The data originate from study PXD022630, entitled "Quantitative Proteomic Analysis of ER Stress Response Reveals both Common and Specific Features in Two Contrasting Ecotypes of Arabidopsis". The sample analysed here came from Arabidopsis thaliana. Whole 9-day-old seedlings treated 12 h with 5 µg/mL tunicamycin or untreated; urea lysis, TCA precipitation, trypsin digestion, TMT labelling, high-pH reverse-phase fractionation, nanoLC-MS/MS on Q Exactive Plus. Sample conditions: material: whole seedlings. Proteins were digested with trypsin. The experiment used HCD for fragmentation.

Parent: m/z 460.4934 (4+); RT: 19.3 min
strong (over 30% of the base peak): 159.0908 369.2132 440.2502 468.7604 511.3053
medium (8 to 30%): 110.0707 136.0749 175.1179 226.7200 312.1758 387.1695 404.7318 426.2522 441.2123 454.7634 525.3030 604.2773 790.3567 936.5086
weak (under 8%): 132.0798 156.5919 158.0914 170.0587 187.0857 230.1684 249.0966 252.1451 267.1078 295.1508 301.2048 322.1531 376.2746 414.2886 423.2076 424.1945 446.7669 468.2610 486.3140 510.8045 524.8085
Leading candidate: SK[+229.1629]YEAAGIWYEHR
Posterior probability: 90%
Alternative assignments: nothing close
Share of listed intensity explained: 79%; Neutral mass: 1837.944 Da
Annotation: 468.7604 [b7++]; 159.0908 [imm(W)]; 369.2132 [b4++]; 440.2502 [b6++]; 136.0749 [imm(Y)]; 604.2773 [y4]; 312.1758 [y2]; 404.7318 [b5++]; 525.3030 [b8++]; 175.1179 [y1]; 441.2123 [y3]; 790.3567 [y5]; 110.0707 [imm(H)]; 387.1695 [y5-NH3++]; 936.5086 [b7]; 230.1684 [whole tag]; 249.0966 [internal EH-H2O]; 295.1508 [y2-NH3]; 156.5919 [y2++]; 423.2076 [y3-H2O]; 424.1945 [y3-NH3]; 267.1078 [internal EH]; 158.0914 [y1-NH3]